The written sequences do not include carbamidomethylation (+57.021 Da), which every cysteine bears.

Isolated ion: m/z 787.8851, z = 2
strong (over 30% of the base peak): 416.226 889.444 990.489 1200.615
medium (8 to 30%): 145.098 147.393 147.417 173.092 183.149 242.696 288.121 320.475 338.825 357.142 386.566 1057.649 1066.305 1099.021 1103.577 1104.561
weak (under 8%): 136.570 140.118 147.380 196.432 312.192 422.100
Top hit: TADSPLTTSAVDGPSR
Match confidence: good
Elemental formula: C64H107N19O27
Matched intensity: 70%
Species: Trichoplusia ni
Measured neutral mass: 1573.756 Da
Stretches of unproven order: T1-A2, T8-D12, G13-R16
Fragment annotation: a2 at 145.098 | b2 at 173.092 | b3 at 288.121 | internal PLT at 312.192 | b4-H2O at 357.142 | y4 at 416.226 | y9 at 889.444 | y10 at 990.489 | y11 at 1103.577 | y12 at 1200.615

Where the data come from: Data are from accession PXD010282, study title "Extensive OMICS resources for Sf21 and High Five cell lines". The study's record names Spodoptera frugiperda and Trichoplusia ni. Recorded for this sample: strain: High Five; material: cells; extract: tryptic peptides, high pH reversed-phase prefractionated; method: MaxQuant Andromeda peak list, HCD FTMS. enzyme=trypsin. Fragment m/z values are singly charged equivalents where a charge could be assigned, and as recorded otherwise.